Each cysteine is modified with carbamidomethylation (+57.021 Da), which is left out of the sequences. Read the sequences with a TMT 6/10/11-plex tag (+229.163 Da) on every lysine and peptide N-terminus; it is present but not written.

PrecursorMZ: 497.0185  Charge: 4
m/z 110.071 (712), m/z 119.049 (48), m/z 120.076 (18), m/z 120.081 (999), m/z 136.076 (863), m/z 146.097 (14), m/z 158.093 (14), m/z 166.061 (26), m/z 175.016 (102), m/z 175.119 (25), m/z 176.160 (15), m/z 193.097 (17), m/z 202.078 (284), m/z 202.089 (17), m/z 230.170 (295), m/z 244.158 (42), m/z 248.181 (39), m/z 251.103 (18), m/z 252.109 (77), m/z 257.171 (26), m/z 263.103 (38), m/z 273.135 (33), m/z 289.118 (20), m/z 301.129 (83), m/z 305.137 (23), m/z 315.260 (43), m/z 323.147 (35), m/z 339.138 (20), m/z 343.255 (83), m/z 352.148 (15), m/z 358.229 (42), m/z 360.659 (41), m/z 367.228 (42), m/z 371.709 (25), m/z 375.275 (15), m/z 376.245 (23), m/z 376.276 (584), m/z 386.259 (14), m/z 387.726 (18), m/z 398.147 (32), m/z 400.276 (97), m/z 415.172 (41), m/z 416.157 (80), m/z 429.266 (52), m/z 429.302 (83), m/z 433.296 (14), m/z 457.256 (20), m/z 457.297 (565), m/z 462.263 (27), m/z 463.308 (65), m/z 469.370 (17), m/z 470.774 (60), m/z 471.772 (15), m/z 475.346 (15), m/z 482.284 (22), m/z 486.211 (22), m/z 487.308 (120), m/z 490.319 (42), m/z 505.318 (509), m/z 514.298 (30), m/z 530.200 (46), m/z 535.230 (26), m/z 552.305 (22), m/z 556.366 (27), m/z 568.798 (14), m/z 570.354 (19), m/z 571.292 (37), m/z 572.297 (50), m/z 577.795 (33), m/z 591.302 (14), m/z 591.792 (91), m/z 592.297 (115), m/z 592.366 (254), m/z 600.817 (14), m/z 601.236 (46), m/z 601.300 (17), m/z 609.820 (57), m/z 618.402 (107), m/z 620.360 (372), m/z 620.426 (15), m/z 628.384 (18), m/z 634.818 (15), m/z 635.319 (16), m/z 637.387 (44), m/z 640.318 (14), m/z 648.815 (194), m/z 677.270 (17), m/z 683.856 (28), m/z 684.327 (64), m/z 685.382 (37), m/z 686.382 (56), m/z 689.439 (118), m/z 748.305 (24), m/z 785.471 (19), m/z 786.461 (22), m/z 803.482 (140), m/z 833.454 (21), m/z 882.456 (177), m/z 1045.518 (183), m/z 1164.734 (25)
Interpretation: IGGYFDYHNALEK, very strong, 99%
Mods: only the fixed ones; Formula: C87[13C]8H139N19[15N]2O25; Calculated monoisotopic mass: 1984.0460 Da; Intensity explained: 80%; Bond coverage: 12 of 12; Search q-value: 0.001; Residues whose order the peaks leave open: none
What each peak is: 110.071 is immonium H; 120.081 is immonium F; 136.076 is immonium Y; 230.170 is cleaved tag; 244.158 is y2-H2O²⁺; 252.109 is internal-HN; 263.103 is internal-FD; 273.135 is internal-YH-CO; 301.129 is internal-YH; 315.260 is a1; 323.147 is internal-HNA; 343.255 is b1; 376.276 is y1; 400.276 is b2; 415.172 is internal-YHN; 416.157 is internal-DYH; 429.302 is a3; 457.297 is b3; 462.263 is y6-NH3²⁺; 470.774 is y6²⁺; 486.211 is internal-YHNA; 487.308 is y2-H2O; 505.318 is y2; 530.200 is internal-DYHN; 552.305 is y7²⁺; 591.792 is b8²⁺; 592.297 is b8²⁺ 13C; 592.366 is a4; 600.817 is y8-H2O²⁺; 609.820 is y8²⁺; 618.402 is y3; 620.360 is b4; 648.815 is b9²⁺; 684.327 is b10²⁺; 689.439 is y4; 785.471 is y5-H2O; 786.461 is y5-NH3; 803.482 is y5; 882.456 is b6; 1045.518 is b7

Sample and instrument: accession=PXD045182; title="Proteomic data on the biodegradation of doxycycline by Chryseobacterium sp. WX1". The sample was sourced from Chryseobacterium sp. P567. The proteins underwent trypsin digestion. Spectra were recorded on Orbitrap Exploris 480 using HCD fragmentation.